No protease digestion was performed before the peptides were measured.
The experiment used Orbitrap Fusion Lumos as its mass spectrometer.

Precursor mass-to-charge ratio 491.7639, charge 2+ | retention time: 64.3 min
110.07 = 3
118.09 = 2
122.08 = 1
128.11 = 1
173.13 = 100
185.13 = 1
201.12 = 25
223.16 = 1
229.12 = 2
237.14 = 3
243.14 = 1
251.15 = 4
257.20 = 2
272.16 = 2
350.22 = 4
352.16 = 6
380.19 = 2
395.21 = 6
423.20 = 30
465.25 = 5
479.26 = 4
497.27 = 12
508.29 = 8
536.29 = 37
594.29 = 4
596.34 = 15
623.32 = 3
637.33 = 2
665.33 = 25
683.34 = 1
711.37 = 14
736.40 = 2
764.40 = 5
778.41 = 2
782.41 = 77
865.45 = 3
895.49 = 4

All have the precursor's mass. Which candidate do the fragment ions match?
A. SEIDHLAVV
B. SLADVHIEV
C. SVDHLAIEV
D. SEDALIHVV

The answer is B, SLADVHIEV. Matched b and y ions per candidate: 3 for A, 11 for B, 5 for C and 3 for D.

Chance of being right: 99%
Peaks accounted for:
118.09 → y1
497.27 → y4
596.34 → y5
711.37 → y6
782.41 → y7
895.49 → y8
201.12 → b2
272.16 → b3
623.32 → b6
736.40 → b7
865.45 → b8
229.12 → y2-H2O
479.26 → y4-H2O
764.40 → y7-H2O
173.13 → a2
185.13 → int. LA
223.16 → int. HI-CO
237.14 → int. VH
243.14 → int. IE
251.15 → int. HI
350.22 → int. VHI
352.16 → int. DVH
380.19 → int. HIE
423.20 → int. ADVH
465.25 → int. DVHI
110.07 → immonium H